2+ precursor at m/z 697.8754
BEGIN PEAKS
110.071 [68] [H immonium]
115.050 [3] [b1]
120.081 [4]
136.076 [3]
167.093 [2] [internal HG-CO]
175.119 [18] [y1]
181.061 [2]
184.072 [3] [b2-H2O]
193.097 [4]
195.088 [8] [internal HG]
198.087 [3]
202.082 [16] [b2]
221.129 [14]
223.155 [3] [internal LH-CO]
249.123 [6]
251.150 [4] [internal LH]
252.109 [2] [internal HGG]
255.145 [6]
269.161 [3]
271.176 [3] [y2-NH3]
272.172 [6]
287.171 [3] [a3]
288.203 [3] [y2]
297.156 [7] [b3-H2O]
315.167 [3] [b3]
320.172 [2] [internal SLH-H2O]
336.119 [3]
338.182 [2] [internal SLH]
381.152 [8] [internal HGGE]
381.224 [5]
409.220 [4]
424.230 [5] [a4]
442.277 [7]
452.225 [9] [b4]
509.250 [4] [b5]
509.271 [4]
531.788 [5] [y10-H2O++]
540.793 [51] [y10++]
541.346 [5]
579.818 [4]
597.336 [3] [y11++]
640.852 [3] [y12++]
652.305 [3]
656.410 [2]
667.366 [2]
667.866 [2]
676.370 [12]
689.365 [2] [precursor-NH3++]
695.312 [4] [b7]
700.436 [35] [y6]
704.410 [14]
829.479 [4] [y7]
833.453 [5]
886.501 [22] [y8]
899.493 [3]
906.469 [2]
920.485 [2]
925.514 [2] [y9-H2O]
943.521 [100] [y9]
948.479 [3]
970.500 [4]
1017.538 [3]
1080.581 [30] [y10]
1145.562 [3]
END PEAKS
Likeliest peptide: (carb)-ASLHGGEPTTIIR
Chance of being right: 99%
Modifications: carbamylation on the N-terminus
Precursor mass error: +3.5 ppm
Intensity explained: 75%
Bond coverage: 9 of 12
Species: Homo sapiens
Measured neutral mass: 1393.736 Da
Order not fixed by the main ion series: P8-I11

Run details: Species sampled: Homo sapiens. Sample conditions: clinical group: histologically normal; time: adult; material: kidney; extract: basic reversed-phase peptide fractionation; method: basic reversed-phase fractionation, LTQ Orbitrap Velos; fraction: 04. The proteins had been digested by trypsin. Peptides were fragmented with HCD.